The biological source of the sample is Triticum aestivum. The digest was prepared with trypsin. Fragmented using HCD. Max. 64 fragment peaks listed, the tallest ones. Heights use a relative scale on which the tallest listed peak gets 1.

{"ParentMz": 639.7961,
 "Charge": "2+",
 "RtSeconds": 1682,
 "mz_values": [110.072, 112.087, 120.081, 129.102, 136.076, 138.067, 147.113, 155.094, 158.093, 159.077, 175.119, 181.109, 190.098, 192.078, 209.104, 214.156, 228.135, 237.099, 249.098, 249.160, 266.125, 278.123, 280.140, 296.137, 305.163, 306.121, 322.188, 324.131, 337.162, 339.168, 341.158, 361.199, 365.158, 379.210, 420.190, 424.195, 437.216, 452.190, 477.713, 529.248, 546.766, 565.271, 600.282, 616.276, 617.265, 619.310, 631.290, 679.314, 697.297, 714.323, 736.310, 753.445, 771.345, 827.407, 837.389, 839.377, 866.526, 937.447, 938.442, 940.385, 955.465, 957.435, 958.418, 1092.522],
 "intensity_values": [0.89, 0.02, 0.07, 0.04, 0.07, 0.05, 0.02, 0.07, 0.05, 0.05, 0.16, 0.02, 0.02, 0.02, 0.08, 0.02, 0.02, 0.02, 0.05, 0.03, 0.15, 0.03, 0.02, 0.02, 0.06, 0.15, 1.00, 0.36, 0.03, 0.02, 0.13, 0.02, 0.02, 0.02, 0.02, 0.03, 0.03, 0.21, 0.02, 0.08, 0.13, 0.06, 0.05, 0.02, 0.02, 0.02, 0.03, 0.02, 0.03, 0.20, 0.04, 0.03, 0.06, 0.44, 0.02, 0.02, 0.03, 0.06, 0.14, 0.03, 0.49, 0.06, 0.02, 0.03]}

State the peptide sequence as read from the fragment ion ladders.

The precursor ion (m/z 639.7961, charge 2+) has a neutral mass of 1277.578 Da.

y ions in order from the C-terminus, measured from water plus a proton (19.018):
y1 175.119: +156.101 = R
y2 322.188: +147.069 = F
y3 437.216: +115.028 = D
y4 600.282: +163.066 = Y
y5 714.323: +114.041 = N
y6 827.407: +113.084 = L/I
y7 955.465: +128.058 = Q
y8 1092.522: +137.057 = H
MH+ exceeds the last y ion by 186.06, corresponding to a gap that may be W, or A + D, or E + G (this step gives no order)

Stepping through the b ions from the N-terminus, beginning from a proton (1.007):
b ion 324.131: +323.124 = a gap that may be H + W (this step gives no order)
b ion 452.190: +128.059 = Q
b ion 565.271: +113.081 = L/I
b ion 679.314: +114.043 = N

These steps get as far as [186.06]HQLNYDFR, leaving the gaps open. Each L may be isoleucine.

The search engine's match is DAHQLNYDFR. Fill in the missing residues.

The gap of 186.06 is DA, calculated 186.064.
Peptide mass: 1277.579 Da (calculated).

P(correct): 99%
What each peak is:
110.072: imm. H
112.087: imm. R-17
120.081: imm. F
136.076: imm. Y
158.093: y1-17
159.077: a2
175.119: y1
181.109: internal AH-28
209.104: internal AH
228.135: internal LN
266.125: internal HQ
296.137: a3
305.163: y2-17
306.121: b3-18
322.188: y2
324.131: b3
337.162: internal AHQ
379.210: internal HQL
420.190: y3-17
424.195: a4
437.216: y3
452.190: b4
546.766: y8(2+)
565.271: b5
600.282: y4
631.290: p-17(2+)
679.314: b6
697.297: y5-17
714.323: y5
827.407: y6
937.447: y7-18
938.442: y7-17
940.385: b8-17
955.465: y7
1092.522: y8